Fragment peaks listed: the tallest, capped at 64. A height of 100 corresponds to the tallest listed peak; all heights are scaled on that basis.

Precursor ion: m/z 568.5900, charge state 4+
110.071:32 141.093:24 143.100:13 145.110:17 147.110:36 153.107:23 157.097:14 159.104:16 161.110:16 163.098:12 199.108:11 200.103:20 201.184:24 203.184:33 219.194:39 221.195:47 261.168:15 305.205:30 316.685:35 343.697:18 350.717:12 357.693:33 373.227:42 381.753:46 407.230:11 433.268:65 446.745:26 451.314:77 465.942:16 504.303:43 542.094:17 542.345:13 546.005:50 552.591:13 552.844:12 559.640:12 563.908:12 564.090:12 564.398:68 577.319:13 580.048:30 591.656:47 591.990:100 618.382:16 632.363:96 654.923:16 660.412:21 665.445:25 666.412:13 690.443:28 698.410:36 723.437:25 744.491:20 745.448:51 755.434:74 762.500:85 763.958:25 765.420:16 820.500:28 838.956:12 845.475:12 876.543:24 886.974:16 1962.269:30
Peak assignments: 199.11: int(PT), 200.10: int(AQ), 381.75: y4^2+, 433.27: b1, 451.31: y1, 504.30: b2, 552.59: p-CH4SO^4+, 552.84: p-CH4SO^4+ iso1, 564.09: p-H2O^4+, 564.40: y2, 618.38: int(AK[iTRAQ8plex]N), 632.36: b3, 654.92: y6^2+, 665.45: y3, 690.44: y7^2+, 698.41: b7^2+, 744.49: y4-H2O, 745.45: b4, 755.43: b8^2+, 762.50: y4, 763.96: y8^2+, 765.42: int(M[Oxidation]AK[iTRAQ8plex]N), 820.50: y9^2+, 845.48: b10-H2O^2+, 876.54: y5
Candidate sequences:
* [iTRAQ8plex]-QAQLM[Oxidation]AK[iTRAQ8plex]NPTLK[iTRAQ8plex], probability 99%
Modifications: an iTRAQ 8-plex tag on the N-terminus, oxidation on M5, an iTRAQ 8-plex tag on K7 and an iTRAQ 8-plex tag on K12
Formula: C79[13C]21H175N26[15N]3O27S
Theoretical neutral mass: 2270.3549 Da
Neutral mass: 2270.331 Da
Order taken from the database: none

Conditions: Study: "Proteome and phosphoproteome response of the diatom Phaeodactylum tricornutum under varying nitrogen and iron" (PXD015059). The biological source of the sample is Phaeodactylum tricornutum. Run on LTQ Orbitrap Velos.